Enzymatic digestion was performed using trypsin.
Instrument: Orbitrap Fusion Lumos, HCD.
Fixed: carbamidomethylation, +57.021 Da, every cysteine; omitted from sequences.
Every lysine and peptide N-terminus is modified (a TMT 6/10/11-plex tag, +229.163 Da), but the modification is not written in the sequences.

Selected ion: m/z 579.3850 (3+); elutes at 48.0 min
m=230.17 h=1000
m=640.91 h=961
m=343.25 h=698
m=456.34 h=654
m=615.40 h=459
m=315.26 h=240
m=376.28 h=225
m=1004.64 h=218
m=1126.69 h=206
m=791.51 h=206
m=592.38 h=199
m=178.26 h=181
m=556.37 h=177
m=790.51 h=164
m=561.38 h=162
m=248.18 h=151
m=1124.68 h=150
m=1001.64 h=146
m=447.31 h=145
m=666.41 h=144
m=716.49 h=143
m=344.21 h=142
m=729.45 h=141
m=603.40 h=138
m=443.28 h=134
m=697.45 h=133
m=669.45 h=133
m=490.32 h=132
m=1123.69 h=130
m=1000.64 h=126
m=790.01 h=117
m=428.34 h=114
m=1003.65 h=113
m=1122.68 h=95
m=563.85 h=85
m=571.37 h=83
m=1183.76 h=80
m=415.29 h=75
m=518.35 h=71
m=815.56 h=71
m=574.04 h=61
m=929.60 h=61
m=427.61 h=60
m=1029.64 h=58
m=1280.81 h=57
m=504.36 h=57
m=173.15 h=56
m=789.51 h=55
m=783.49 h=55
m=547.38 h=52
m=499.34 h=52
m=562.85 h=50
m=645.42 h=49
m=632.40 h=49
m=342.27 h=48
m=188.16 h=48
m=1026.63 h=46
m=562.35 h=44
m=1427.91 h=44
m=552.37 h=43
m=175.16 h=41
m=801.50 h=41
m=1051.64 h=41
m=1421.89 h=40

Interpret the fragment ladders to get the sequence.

With m/z 579.3850 and charge 3+, the precursor has a neutral mass of 1735.133 Da.

For the y series, read from the C-terminus and start from water plus a proton (19.018):
y1 376.28: +357.26 = K(+229.16)
y2 447.31: +71.03 = A
y3 518.35: +71.04 = A
y4 615.40: +97.05 = P
y5 729.45: +114.05 = N
y7 1183.76: +454.31 = tentatively K(+229.16) + P, order unknown
y8 1280.81: +97.05 = P
From the final y ion to the full peptide (MH+): 455.33 = tentatively L/I + L/I, after taking off the terminal +229.16

The b ladder begins at 1.007 (a proton) and is read from the N-terminus:
b1 343.25: +342.24 = L/I with the terminal +229.16
b2 456.34: +113.09 = L/I

The steps fix LLP[454.31]NPAAK, where a mass stands for residues that they leave open. L stands for leucine or isoleucine, which have the same mass.

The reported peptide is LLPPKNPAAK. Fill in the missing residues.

PK[TMT6plex] accounts for the 454.31 gap (calc. 454.311).
The whole peptide comes to 1735.133 Da, against 1735.133 measured.

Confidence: secure
Assignments: 230.17: whole tag | 315.26: a1 | 343.25: b1 | 376.28: y1 | 427.61: y8(3+) | 428.34: a2 | 447.31: y2 | 456.34: b2 | 504.36: b5(2+) | 518.35: y3 | 552.37: b6-18(2+) | 561.38: b6(2+) | 592.38: y7(2+) | 615.40: y4 | 632.40: y8-17(2+) | 640.91: y8(2+) | 645.42: b8(2+) | 666.41: internal PPKN | 697.45: y9(2+) | 729.45: y5 | 1183.76: y7 | 1280.81: y8